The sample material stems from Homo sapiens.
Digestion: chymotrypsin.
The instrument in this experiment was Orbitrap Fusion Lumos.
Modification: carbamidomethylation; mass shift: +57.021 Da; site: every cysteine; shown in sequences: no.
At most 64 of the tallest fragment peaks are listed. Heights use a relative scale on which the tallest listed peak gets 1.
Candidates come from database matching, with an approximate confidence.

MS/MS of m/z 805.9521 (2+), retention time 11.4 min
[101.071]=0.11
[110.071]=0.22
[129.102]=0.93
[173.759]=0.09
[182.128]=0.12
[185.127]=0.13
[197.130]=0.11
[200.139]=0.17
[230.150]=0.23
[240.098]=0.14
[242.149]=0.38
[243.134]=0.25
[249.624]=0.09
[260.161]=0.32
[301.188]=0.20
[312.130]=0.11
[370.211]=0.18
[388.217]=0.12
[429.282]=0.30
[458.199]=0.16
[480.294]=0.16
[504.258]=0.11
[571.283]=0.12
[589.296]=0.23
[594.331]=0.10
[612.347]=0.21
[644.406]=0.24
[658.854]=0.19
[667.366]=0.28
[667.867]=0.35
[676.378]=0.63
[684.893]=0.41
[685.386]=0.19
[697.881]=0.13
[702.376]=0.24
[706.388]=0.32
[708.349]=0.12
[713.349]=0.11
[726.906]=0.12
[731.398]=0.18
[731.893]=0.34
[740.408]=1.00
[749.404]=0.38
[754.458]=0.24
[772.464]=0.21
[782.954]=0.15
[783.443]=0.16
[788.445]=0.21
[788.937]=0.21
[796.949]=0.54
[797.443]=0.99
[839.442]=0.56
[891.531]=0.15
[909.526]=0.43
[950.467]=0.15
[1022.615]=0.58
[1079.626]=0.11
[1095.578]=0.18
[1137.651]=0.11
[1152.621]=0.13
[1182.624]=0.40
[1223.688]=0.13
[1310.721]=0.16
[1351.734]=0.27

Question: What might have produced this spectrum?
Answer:
* KATKSKQHLGGSQQL: 0.99

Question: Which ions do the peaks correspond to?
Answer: 101.071: immonium Q | 110.071: immonium H | 182.128: b2-18 | 200.139: b2 | 230.150: int TK | 242.149: y2-18 | 243.134: y2-17 | 260.161: y2 | 301.188: b3 | 370.211: y3-18 | 388.217: y3 | 429.282: b4 | 571.283: y6-18 | 589.296: y6 | 612.347: b12(2+) | 644.406: b6 | 667.366: b13-18(2+) | 667.867: b13-17(2+) | 676.378: b13(2+) | 697.881: y13-17(2+) | 702.376: y7 | 706.388: y13(2+) | 731.398: b14-18(2+) | 731.893: b14-17(2+) | 740.408: b14(2+) | 754.458: b7-18 | 772.464: b7 | 796.949: precursor-18(2+) | 797.443: precursor-17(2+) | 839.442: y8 | 891.531: b8-18 | 909.526: b8 | 950.467: y9-17 | 1022.615: b9 | 1079.626: b10 | 1095.578: y10 | 1182.624: y11 | 1223.688: b12 | 1310.721: y12 | 1351.734: b13

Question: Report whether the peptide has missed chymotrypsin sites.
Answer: Yes; the enzyme missed 1, after L9.

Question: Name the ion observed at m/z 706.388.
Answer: m/z 706.388 = y13(2+); the last 13 residues (TKSKQHLGGSQQL), charge 2+.

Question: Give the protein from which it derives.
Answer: Semenogelin-2 (SEMG2, Q02383), residues 92 to 106.

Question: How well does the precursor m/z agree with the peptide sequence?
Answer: Using the theoretical m/z of 805.9523, one obtains an error of -0.2 ppm.